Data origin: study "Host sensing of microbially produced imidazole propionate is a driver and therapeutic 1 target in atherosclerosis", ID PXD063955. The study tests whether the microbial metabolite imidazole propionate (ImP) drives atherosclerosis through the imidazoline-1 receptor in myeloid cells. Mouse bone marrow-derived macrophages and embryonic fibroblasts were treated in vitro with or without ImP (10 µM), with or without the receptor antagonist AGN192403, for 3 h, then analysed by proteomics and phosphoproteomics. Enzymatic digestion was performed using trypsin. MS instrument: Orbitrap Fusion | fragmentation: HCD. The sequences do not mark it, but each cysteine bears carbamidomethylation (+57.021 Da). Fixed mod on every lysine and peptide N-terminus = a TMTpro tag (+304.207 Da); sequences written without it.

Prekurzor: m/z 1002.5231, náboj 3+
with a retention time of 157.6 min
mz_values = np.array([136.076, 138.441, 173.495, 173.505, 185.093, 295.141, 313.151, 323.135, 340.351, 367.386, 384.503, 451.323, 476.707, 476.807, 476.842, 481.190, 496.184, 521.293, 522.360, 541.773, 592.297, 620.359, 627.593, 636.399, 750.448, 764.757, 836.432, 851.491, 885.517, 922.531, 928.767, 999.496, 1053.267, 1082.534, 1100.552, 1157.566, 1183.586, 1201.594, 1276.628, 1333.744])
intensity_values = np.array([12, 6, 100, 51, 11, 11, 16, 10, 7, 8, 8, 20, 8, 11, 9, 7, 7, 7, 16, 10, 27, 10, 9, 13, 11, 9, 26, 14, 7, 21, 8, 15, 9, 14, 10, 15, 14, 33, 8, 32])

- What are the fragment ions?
  1201.594	b8
1333.744	y10
836.432	b5
922.531	y6
451.323	y1
522.360	y2
313.151	int PNT
999.496	b6
1183.586	b8-H2O
1082.534	b7-H2O
851.491	y5
636.399	y3
136.076	Imm-Y
295.141	int PNT-H2O
185.093	int PS
750.448	y4
620.359	b3
1100.552	b7
521.293	b2

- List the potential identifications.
  - ESVTDYTTPSSSLPNTVATNNAK - secure, 99%